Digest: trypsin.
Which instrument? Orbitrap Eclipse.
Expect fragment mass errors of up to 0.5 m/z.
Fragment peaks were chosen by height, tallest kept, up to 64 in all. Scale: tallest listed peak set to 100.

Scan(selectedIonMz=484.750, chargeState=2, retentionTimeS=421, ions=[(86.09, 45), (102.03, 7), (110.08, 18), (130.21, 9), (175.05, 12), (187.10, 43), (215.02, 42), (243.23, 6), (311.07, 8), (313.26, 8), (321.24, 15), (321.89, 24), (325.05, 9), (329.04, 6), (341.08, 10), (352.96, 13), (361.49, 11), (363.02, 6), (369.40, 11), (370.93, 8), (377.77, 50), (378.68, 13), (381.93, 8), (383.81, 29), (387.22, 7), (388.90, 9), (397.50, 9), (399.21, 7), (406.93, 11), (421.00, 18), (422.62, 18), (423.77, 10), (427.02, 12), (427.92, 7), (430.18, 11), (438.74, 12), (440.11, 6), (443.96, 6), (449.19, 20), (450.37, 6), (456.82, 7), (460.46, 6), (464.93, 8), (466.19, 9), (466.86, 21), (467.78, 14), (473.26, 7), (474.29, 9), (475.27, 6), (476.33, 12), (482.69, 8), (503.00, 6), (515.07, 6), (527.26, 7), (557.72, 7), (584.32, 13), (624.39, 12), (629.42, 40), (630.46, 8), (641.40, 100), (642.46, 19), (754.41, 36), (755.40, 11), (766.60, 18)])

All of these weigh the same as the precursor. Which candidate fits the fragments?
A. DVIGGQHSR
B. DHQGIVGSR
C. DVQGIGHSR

Candidate A.

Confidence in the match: high
Annotated peaks: 175.05 is y1; 399.21 is y3; 527.26 is y4; 584.32 is y5; 641.40 is y6; 321.24 is y6 2+; 754.41 is y7; 377.77 is y7 2+; 215.02 is b2; 624.39 is y6-NH3; 187.10 is a2; 86.09 is imm. L/I; 110.08 is imm. H; 642.46 is y6 isotope; 755.40 is y7 isotope